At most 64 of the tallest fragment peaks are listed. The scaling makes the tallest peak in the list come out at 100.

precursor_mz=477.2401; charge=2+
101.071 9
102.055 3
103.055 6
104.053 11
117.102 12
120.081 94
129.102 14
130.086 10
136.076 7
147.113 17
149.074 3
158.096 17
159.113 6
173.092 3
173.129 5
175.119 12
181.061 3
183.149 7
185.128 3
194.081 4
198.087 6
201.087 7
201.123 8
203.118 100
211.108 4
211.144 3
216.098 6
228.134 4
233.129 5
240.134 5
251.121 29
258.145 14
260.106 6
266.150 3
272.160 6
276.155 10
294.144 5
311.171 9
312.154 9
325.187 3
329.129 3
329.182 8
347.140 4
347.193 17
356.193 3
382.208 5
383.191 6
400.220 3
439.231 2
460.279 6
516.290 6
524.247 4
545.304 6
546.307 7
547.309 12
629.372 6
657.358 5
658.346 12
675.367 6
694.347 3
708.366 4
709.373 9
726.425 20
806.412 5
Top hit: FMQSLAEK, high, 99%
Modifications: none
Molecular formula: C42H68N10O13S
Mass error: -3.3 ppm
Intensity explained: 46%
Backbone bonds with an ion: 7 of 7
Measured neutral mass: 952.466 Da
Residues whose order the peaks leave open: none
Peaks accounted for:
101.071 9 imm Q
102.055 3 imm E
103.055 6 unknown
104.053 11 imm M
117.102 12 unknown
120.081 94 imm F
129.102 14 y1-18
130.086 10 y1-17
136.076 7 unknown
147.113 17 y1
149.074 3 unknown
158.096 17 unknown
159.113 6 unknown
173.092 3 unknown
173.129 5 unknown
175.119 12 unknown
181.061 3 unknown
183.149 7 unknown
185.128 3 unknown
194.081 4 unknown
198.087 6 unknown
201.087 7 unknown
201.123 8 unknown
203.118 100 unknown
211.108 4 unknown
211.144 3 unknown
216.098 6 unknown
228.134 4 unknown
233.129 5 unknown
240.134 5 unknown
251.121 29 a2
258.145 14 y2-18
260.106 6 unknown
266.150 3 unknown
272.160 6 int(SLA)
276.155 10 y2
294.144 5 unknown
311.171 9 unknown
312.154 9 unknown
325.187 3 unknown
329.129 3 int(MQS-18)
329.182 8 y3-18
347.140 4 int(MQS)
347.193 17 y3
356.193 3 unknown
382.208 5 unknown
383.191 6 unknown
400.220 3 int(QSLA)
439.231 2 unknown
460.279 6 y4
516.290 6 unknown
524.247 4 unknown
545.304 6 unknown
546.307 7 unknown
547.309 12 y5
629.372 6 unknown
657.358 5 y6-18
658.346 12 y6-17
675.367 6 y6
694.347 3 unknown
708.366 4 unknown
709.373 9 unknown
726.425 20 unknown
806.412 5 y7

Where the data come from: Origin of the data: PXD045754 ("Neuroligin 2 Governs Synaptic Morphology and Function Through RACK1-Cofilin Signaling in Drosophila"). In terms of species, the sample is from Drosophila melanogaster. The study asks how Drosophila Neuroligin 2 (DNlg2) controls F-actin assembly at the neuromuscular junction. Mass spectrometry was used to find DNlg2-interacting proteins. One experiment used GFP-Trap pull-down of EGFP-tagged DNlg2 against a GFP-only control. The other used GST pull-downs of the extracellular and intracellular DNlg2 fragments incubated with adult fly head lysate. Sample conditions: extract: affinity pull-down. Protease for the digest: trypsin. Run on Q Exactive, fragmented with HCD.